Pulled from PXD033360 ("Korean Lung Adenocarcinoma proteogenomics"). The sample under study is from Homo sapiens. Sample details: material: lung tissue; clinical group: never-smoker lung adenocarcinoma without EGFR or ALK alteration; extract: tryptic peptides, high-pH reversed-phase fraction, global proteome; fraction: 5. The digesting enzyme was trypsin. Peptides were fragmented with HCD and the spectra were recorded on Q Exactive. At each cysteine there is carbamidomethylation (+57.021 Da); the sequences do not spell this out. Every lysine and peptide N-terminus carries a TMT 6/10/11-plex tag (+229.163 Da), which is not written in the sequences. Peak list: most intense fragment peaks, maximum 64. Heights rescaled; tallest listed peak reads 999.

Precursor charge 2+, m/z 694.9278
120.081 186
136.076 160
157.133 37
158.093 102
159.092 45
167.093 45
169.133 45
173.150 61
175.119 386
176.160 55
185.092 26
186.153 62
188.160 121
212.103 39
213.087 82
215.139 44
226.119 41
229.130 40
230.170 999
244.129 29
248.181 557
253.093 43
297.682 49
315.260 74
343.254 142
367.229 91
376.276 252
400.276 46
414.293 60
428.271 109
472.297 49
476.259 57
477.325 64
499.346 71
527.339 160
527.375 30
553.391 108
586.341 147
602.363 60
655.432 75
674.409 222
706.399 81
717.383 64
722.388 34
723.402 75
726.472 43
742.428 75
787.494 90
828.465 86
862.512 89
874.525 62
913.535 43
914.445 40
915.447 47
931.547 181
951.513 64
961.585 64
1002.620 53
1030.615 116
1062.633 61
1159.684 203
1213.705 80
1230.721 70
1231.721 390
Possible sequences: {"PTVFISGVIAR": 0.99}
Chemical formula: C62[13C]4H110N15[15N]O16 | Monoisotopic mass: 1387.8390 Da | Error: +1.5 ppm | Intensity explained: 45% | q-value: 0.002 | Taxon: Homo sapiens | Measured neutral mass: 1387.841 Da | Order taken from the database: I9-A10
Labelled peaks: 230.170 (whole tag), 175.119 (y1), 674.409 (b4), 120.081 (imm(F)), 931.547 (b7), 527.339 (b3), 1030.615 (b8), 428.271 (b2), 158.093 (y1-17), 787.494 (b5), 862.512 (y8), 499.346 (a3), 961.585 (y9), 874.525 (b6), 1062.633 (y10), 602.363 (y6), 1002.620 (a8), 400.276 (a2), 913.535 (b7-18), 226.119 (int(SGV-18)), 229.130 (y2-17), 244.129 (int(SGV))